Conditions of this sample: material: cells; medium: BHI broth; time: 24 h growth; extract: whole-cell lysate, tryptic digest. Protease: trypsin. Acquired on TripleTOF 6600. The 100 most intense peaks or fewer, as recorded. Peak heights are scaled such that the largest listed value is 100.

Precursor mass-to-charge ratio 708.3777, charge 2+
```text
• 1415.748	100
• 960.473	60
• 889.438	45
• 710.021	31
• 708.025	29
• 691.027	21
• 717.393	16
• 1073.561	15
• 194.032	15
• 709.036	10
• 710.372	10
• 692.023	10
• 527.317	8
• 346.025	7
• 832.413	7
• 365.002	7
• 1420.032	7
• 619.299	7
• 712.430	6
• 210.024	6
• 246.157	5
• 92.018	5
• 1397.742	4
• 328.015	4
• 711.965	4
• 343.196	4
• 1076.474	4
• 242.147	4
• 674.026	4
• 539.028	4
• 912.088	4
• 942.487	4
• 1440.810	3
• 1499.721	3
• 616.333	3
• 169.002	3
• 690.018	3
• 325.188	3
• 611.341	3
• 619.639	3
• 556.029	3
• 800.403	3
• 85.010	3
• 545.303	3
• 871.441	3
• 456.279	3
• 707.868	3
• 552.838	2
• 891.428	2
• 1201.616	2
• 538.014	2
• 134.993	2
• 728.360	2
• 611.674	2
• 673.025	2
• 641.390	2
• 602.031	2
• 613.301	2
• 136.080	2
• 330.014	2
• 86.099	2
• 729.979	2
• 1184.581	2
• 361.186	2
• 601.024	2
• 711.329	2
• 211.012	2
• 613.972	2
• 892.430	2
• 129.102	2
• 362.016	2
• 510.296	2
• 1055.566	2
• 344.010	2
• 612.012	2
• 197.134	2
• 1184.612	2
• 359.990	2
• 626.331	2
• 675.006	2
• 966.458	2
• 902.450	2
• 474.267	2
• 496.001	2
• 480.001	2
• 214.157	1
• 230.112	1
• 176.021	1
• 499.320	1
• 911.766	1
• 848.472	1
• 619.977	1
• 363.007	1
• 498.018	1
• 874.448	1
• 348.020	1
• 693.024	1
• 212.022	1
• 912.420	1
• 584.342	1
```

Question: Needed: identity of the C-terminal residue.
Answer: Arginine, symbol R.

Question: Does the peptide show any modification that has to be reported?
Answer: Modifications to report: none.

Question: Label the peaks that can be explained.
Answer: 86.099 [immonium L/I], 246.157 [y2], 325.188 [b3-H2O], 343.196 [b3], 361.186 [y3], 456.279 [b4], 474.267 [y4], 499.320 [a5], 510.296 [b5-NH3], 527.317 [b5], 545.303 [y5], 584.342 [b6], 616.333 [y6], 717.393 [y7], 800.403 [b8], 832.413 [y8], 871.441 [b9], 889.438 [y9], 942.487 [b10], 960.473 [y10], 1055.566 [b11], 1073.561 [y11], 1184.581 [y12-NH3], 1201.616 [y12], 1415.748 [p]

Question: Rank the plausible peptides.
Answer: LTQLAGDTAAIDAR
P(correct): 0.99